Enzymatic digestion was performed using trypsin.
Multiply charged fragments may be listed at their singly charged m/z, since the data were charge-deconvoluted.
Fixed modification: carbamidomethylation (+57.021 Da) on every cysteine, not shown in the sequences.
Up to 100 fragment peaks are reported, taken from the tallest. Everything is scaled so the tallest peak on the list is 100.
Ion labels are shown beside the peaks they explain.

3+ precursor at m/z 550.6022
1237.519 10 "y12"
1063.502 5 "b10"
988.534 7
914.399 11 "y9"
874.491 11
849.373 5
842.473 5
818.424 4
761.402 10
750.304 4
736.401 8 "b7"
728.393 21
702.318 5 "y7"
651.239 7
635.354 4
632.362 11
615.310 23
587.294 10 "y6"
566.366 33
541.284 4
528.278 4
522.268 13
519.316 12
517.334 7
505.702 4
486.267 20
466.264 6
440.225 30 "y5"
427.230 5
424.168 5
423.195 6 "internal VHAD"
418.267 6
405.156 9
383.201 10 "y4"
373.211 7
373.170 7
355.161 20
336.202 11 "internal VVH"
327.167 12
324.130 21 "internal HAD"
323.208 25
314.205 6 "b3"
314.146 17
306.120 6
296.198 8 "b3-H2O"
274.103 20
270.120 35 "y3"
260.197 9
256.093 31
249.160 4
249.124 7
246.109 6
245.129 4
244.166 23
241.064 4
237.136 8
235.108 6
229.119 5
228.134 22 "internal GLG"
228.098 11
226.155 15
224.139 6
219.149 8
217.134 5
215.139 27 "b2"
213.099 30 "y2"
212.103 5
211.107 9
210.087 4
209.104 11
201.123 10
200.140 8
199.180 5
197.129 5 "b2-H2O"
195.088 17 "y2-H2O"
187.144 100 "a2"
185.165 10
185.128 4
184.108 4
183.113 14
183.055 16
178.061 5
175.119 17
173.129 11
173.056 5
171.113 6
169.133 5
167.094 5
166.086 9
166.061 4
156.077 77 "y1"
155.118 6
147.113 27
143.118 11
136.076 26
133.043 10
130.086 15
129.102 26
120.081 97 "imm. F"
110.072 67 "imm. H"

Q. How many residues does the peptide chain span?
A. 16 residues.

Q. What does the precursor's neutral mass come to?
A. Using (m/z − 1.00728) × 3, the mass is 1648.785 Da.

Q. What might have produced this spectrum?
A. TLVVHADPDDFGLGGH (confidence 0.99)

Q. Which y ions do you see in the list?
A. y1, y2, y3, y4, y5, y6, y7, y9 and y12.

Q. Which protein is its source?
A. Superoxide dismutase [Cu-Zn] (LOC118276181, A0A9E8G712, Spodoptera frugiperda), residues 115 to 130; it is shared, with other genes numbering 1.

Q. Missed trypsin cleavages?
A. The peptide contains none.

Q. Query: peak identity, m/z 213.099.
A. The signal at m/z 213.099 is annotated y2: the last 2 residues (GH), charge 1+.